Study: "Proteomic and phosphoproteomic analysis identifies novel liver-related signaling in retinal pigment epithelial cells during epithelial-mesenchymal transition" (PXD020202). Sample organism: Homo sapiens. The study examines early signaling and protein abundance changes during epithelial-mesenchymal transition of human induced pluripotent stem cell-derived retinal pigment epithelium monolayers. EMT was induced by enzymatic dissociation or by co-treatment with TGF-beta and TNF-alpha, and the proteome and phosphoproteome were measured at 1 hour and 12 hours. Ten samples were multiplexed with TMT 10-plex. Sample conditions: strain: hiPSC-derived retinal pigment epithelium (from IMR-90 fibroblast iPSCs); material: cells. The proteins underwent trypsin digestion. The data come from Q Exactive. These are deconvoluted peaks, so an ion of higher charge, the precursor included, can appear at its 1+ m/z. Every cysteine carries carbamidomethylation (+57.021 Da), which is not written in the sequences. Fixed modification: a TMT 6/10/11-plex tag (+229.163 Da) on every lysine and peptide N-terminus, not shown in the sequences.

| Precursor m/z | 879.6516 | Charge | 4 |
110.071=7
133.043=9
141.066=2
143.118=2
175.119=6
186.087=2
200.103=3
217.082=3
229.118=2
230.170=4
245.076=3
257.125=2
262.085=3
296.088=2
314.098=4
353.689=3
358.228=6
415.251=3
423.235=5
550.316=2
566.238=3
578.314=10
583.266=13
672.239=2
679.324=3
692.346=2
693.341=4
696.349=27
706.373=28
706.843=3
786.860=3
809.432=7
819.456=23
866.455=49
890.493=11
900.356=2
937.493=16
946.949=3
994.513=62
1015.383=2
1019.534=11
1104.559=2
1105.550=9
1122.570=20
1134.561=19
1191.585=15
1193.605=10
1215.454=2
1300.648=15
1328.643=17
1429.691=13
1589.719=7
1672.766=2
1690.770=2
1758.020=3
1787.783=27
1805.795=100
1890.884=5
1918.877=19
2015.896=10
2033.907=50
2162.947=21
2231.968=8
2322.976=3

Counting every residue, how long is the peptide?
The peptide has 29 residues.

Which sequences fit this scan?
QGYQLAEDGHTCTDIDECAQGAGILCTFR
Assignment confidence: 99%

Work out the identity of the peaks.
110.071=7 imm H
133.043=9 imm C(cam)
141.066=2 unassigned
143.118=2 unassigned
175.119=6 y1
186.087=2 internal QG
200.103=3 internal AQ
217.082=3 internal TD
229.118=2 internal DI
230.170=4 intact tag
245.076=3 internal ED
257.125=2 internal AQG
262.085=3 internal TC
296.088=2 unassigned
314.098=4 unassigned
353.689=3 unassigned
358.228=6 b1
415.251=3 b2
423.235=5 y3
550.316=2 a3
566.238=3 y4-NH3
578.314=10 b3
583.266=13 y4
672.239=2 unassigned
679.324=3 y5-NH3
692.346=2 unassigned
693.341=4 unassigned
696.349=27 y5
706.373=28 b4
706.843=3 unassigned
786.860=3 unassigned
809.432=7 y6
819.456=23 b5
866.455=49 y7
890.493=11 b6
900.356=2 unassigned
937.493=16 y8
946.949=3 unassigned
994.513=62 y9
1015.383=2 unassigned
1019.534=11 b7
1104.559=2 y10-H2O
1105.550=9 y10-NH3
1122.570=20 y10
1134.561=19 b8
1191.585=15 b9
1193.605=10 y11
1215.454=2 unassigned
1300.648=15 a10
1328.643=17 b10
1429.691=13 b11
1589.719=7 b12
1672.766=2 b13-H2O
1690.770=2 b13
1758.020=3 unassigned
1787.783=27 b14-H2O
1805.795=100 b14
1890.884=5 a15
1918.877=19 b15
2015.896=10 b16-H2O
2033.907=50 b16
2162.947=21 b17
2231.968=8 unassigned
2322.976=3 b18

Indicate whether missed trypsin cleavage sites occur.
There are none.

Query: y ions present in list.
y1, y3, y4, y5, y6, y7, y8, y9, y10 and y11.

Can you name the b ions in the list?
b1, b2, b3, b4, b5, b6, b7, b8, b9, b10, b11, b12, b13, b14, b15, b16, b17 and b18.